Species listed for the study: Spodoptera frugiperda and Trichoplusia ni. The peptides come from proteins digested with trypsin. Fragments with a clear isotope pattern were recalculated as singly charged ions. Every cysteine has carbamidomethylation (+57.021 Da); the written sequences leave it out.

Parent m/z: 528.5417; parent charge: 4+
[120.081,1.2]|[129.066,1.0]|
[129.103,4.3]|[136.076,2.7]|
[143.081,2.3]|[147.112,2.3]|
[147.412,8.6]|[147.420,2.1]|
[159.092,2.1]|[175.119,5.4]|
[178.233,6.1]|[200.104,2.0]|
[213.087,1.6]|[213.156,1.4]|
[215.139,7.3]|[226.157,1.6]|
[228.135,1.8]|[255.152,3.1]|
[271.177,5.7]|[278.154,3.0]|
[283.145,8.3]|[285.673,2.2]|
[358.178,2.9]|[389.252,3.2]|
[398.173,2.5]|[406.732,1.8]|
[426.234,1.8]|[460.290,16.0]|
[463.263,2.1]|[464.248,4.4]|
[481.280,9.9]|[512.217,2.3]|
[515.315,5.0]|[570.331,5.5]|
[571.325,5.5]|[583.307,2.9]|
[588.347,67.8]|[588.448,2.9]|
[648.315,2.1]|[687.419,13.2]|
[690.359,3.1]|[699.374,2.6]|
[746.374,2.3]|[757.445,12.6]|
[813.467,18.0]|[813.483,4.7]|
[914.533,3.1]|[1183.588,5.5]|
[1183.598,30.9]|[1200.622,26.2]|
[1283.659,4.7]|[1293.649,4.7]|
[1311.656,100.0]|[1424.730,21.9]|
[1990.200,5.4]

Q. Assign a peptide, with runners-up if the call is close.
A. KPDRVEISEEQLVQATLR
Chance of being right: 99%
Also possible: none

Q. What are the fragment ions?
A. 1311.656 [b11], 588.347 [y5], 1183.598 [b10], 1424.730 [b12], 460.290 [y4], 687.419 [y6], 215.139 [int. TL], 271.177 [y2-NH3], 571.325 [y5-NH3], 570.331 [y5-H2O], 175.119 [y1], 1283.659 [a11], 1293.649 [b11-H2O], 389.252 [y3], 285.673 [y5-H2O²⁺], 463.263 [b8²⁺], 200.104 [int. QA], 228.135 [int. VQ], 213.087 [int. PD], 226.157 [b2]

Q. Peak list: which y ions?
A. y1, y3, y4, y5 and y6.